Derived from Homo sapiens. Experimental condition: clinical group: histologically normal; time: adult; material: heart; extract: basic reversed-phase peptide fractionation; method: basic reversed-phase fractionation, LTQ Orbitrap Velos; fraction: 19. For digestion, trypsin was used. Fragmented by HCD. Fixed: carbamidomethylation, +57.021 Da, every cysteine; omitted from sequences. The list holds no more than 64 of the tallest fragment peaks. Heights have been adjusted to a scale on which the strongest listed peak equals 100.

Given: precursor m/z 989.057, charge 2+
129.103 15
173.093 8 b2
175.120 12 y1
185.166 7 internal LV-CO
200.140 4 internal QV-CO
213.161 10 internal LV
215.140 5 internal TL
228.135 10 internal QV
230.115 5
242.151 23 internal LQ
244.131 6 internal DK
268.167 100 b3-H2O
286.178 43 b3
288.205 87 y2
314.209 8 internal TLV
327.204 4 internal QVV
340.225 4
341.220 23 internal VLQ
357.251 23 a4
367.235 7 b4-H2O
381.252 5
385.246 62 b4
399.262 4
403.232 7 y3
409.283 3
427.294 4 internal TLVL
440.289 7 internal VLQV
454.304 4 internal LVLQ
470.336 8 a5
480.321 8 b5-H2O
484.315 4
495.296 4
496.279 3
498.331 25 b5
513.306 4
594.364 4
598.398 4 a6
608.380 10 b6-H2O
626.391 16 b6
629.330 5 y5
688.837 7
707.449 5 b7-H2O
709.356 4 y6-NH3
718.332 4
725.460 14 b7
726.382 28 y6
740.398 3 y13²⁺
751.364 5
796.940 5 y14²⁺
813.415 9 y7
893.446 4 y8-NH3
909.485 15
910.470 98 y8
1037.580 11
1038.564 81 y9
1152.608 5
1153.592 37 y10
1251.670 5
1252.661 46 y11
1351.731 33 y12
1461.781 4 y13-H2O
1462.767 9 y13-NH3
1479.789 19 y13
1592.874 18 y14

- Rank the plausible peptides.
  1. ATLVLQVVDKPSPPQ[+0.9840]DLR: confident